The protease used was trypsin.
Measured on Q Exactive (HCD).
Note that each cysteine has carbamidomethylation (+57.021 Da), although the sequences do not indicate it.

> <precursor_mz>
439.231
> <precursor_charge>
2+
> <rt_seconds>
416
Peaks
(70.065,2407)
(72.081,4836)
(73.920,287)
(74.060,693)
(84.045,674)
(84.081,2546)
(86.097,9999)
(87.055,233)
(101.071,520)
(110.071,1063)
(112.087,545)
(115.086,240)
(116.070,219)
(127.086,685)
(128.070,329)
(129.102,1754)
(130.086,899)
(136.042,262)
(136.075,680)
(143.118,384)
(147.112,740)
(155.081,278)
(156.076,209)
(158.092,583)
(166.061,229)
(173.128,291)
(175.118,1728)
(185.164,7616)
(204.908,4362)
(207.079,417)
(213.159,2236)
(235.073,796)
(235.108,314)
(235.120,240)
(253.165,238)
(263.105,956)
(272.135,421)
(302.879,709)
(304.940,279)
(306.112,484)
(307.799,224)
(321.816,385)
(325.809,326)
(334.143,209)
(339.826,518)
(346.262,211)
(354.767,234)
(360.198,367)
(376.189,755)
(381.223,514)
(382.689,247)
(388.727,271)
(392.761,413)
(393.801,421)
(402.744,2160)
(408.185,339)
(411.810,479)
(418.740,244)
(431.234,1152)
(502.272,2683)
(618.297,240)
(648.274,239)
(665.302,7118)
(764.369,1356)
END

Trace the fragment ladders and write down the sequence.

Precursor record: m/z 439.231 | charge 2+ | neutral mass 876.447 Da.

y ladder from the C-terminus, baseline water + proton = 19.018:
y1 175.118: +156.100 = R
y3 360.198: +185.080 = perhaps A + N, or G + Q (order unknown)
y4 431.234: +71.036 = A
y5 502.272: +71.038 = A
y6 665.302: +163.030 = M(+31.99)
y7 764.369: +99.067 = V
Last y -> MH+ (whole peptide): 113.09 = L/I

Stepping through the b ions from the N-terminus, beginning from a proton (1.007):
b2 213.159: +212.152 = perhaps L/I + V (order unknown)
b3 376.189: +163.030 = M(+31.99)

So far the sequence reads LVM[Dioxidation]AA[185.080]R, with masses in place of the unread parts. Each L may be isoleucine.

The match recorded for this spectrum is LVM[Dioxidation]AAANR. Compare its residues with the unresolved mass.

AN accounts for the 185.080 gap (calc. 185.080).
Whole peptide: calculated 876.449 Da, measured 876.447.

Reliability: 0.90
Explained peaks: 72.08 -> imm V, 86.10 -> imm L/I, 87.06 -> imm N, 112.09 -> imm R-NH3, 158.09 -> y1-NH3, 175.12 -> y1, 185.16 -> a2, 207.08 -> M[Dioxidation]A-CO internal, 213.16 -> b2, 235.07 -> M[Dioxidation]A internal, 235.11 -> VM[Dioxidation]-CO internal, 263.11 -> VM[Dioxidation] internal, 272.14 -> y2-NH3, 306.11 -> M[Dioxidation]AA internal, 334.14 -> VM[Dioxidation]A internal, 360.20 -> y3, 376.19 -> b3, 382.69 -> y7 2+, 431.23 -> y4, 502.27 -> y5, 648.27 -> y6-NH3, 665.30 -> y6, 764.37 -> y7